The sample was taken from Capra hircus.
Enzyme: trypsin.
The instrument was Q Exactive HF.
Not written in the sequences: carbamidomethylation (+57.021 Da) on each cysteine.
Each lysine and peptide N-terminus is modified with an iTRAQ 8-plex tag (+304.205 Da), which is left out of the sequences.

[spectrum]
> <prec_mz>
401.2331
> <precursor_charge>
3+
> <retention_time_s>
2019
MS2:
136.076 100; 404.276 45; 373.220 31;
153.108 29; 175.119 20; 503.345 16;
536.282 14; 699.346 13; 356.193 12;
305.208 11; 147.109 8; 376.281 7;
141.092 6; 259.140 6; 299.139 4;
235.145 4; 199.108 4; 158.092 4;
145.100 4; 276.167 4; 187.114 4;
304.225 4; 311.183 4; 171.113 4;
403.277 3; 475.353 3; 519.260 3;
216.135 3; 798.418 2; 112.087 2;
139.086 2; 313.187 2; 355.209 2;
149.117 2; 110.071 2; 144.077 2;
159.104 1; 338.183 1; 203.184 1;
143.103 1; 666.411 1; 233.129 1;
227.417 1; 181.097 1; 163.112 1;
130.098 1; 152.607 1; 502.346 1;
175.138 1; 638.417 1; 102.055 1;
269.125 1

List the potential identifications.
{"VVYYPTR": 0.99}

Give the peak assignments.
y1 175.12; y2 276.17; y3 373.22; y3(2+) 187.11; y4 536.28; y5 699.35; y6 798.42; b1 404.28; b2 503.35; b3 666.41; y1-NH3 158.09; y2-NH3 259.14; y3-H2O 355.21; y3-NH3 356.19; y4-NH3 519.26; a1 376.28; a2 475.35; a3 638.42; PT-CO internal 171.11; PT-H2O internal 181.10; PT internal 199.11; imm R-NH3 112.09; imm Y 136.08

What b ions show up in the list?
b1, b2 and b3.

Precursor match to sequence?
Taking 401.2343 as the calculated m/z, the error equals -2.9 ppm.

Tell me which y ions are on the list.
y1, y2, y3, y4, y5 and y6.